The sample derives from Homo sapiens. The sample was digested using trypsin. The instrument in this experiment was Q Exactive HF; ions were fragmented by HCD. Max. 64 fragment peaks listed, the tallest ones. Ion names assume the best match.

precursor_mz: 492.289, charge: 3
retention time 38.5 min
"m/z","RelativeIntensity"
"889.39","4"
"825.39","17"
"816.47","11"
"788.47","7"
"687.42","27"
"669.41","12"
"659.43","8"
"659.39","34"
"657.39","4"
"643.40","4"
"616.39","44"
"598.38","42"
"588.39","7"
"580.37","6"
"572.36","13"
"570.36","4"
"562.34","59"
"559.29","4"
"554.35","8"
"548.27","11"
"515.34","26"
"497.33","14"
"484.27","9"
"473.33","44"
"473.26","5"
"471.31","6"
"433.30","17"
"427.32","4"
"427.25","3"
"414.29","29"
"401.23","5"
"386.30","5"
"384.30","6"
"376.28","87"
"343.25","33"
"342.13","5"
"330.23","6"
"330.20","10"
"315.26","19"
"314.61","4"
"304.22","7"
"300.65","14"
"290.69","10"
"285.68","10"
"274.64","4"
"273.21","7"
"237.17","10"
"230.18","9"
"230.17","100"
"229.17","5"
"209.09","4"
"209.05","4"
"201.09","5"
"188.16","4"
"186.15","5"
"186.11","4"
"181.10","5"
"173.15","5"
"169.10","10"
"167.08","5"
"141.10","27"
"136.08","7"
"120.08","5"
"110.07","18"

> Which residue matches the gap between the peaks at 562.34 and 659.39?
The difference is 97.05, which corresponds to proline (P), residue mass 97.05.

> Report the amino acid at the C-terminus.
Lysine, i.e. K.

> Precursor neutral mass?
M = (m/z − 1.00728) × 3 = 1473.845 Da.

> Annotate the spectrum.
{"y1 +K[TMT6plex]": 376.28, "y3 +AD": 562.34, "y4 +P": 659.39, "y4++": 330.20, "b1 +[TMT6plex]-I": 343.25, "b2 +A": 414.29, "b3 +T": 515.34, "b4 +T": 616.39, "b5 +A": 687.42, "b6 +E": 816.47, "b3-H2O": 497.33, "b4-H2O": 598.38, "b5-H2O": 669.41, "a1": 315.26, "a2": 386.30, "a4": 588.39, "a5": 659.43, "a6": 788.47, "int PA-CO": 141.10, "int PA": 169.10, "int AE": 201.09, "intact tag": 230.17}

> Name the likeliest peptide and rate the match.
[TMT6plex]-IATTAEPADK[TMT6plex] (99%)

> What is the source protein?
Dystonin (DST, Q03001), residues 5459 to 5468.

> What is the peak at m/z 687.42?
m/z 687.42 is b5: the first 5 residues (IATTA), charge 1+.

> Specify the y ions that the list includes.
y1, y3 and y4.

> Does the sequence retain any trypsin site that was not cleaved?
No, none.